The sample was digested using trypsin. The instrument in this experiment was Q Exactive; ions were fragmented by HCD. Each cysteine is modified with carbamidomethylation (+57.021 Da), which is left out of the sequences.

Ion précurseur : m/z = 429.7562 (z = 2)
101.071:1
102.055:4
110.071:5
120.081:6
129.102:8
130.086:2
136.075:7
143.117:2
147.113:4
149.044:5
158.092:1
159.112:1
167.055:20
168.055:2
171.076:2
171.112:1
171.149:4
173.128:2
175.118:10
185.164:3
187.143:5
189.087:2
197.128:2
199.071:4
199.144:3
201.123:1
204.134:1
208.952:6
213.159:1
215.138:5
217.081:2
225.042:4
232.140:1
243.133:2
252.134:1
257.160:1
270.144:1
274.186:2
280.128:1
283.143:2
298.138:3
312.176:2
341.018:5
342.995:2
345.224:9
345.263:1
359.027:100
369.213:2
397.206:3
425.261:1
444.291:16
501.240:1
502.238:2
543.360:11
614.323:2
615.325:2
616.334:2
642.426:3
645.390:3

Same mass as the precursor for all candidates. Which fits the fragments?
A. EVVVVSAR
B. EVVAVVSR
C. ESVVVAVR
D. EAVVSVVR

C, i.e. ESVVVAVR.

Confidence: 99%
Ions assigned:
102.055  a1
158.092  y1-NH3
175.118  y1
189.087  a2
199.071  b2-H2O
217.081  b2
257.160  y2-NH3
274.186  y2
298.138  b3-H2O
345.224  y3
397.206  b4-H2O
444.291  y4
543.360  y5
642.426  y6